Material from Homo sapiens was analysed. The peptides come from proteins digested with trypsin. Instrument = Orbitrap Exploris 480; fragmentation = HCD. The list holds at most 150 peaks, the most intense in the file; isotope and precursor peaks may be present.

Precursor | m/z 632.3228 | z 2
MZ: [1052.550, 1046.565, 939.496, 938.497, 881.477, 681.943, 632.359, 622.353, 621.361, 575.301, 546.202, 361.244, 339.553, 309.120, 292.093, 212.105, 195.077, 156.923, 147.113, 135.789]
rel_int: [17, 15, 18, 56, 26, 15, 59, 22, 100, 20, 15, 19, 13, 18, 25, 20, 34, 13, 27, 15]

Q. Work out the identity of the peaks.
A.
- y1, 147.113
- y3, 361.244
- y5, 621.361
- y7, 881.477
- y8, 938.497
- y9, 1052.550
- y10^2, 575.301
- b2, 212.105
- b2-17, 195.077
- b3-17, 309.120
- y8+i, 939.496

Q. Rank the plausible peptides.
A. NPNGPYPYTLK (confidence 0.99)

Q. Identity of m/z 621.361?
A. Peak at m/z 621.361, assigned y5: the last 5 residues (PYTLK), charge 1+.